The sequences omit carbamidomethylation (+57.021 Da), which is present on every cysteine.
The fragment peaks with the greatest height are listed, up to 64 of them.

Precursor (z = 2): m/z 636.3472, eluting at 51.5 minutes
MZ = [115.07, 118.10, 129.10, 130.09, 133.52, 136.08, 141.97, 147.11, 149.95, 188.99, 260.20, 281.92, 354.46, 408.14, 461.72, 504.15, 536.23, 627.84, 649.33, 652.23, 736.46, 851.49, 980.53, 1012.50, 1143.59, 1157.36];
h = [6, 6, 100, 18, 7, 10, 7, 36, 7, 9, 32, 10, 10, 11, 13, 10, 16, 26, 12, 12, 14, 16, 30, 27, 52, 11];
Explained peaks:
mz,ion
147.11,y1
260.20,y2
736.46,y6
851.49,y7
980.53,y8
1143.59,y9
536.23,b4
649.33,b5
1012.50,b8
129.10,y1-H2O
130.09,y1-NH3
627.84,prec-NH3^2
408.14,internal-YED
136.08,immonium Y
Assignment: KYEDIYTVLK (prob. 0.99)
Error: -0.8 ppm; Explained intensity: 79%; Bonds covered: 7 of 9; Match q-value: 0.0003; Taxon: Plasmodium berghei; Measured neutral mass: 1270.680 Da

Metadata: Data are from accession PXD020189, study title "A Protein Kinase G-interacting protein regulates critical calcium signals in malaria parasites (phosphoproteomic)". This one is from Plasmodium berghei ANKA. Sample conditions: strain: ANKA. The protein sample was treated with trypsin for digestion. Spectra from Orbitrap Fusion Lumos.